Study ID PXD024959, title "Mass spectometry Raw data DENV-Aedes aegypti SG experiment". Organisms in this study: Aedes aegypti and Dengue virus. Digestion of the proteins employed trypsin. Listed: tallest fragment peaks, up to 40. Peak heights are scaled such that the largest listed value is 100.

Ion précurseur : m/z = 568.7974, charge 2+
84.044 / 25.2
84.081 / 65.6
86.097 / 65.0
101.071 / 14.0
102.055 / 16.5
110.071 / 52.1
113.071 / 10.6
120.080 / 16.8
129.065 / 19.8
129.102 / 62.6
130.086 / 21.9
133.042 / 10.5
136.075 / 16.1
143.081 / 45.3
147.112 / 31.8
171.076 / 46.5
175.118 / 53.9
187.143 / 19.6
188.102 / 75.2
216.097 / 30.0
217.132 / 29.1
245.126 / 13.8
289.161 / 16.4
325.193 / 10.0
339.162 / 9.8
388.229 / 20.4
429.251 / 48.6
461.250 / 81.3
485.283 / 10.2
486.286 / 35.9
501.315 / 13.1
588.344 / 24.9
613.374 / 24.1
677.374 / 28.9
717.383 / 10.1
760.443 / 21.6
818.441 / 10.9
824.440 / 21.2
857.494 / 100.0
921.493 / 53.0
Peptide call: NTPFNM[Oxidation]LKR - 0.99
PTMs: oxidation on M6
Elemental formula: C49H81N15O14S
Calculated monoisotopic mass: 1135.5808 Da
Error: -0.5 ppm
Matched intensity: 53%
Cleavages seen: 4 of 8
Stretches of unproven order: N1-T2, N5-K8
Peaks accounted for: [(84.081, "immonium K-17"), (86.097, "immonium L/I"), (120.080, "immonium F"), (175.118, "y(1)"), (188.102, "a(2)"), (216.097, "b(2)"), (429.251, "y(7)-64^2"), (461.250, "y(7)^2"), (613.374, "y(5)-64"), (677.374, "y(5)"), (760.443, "y(6)-64"), (824.440, "y(6)"), (857.494, "y(7)-64"), (921.493, "y(7)")]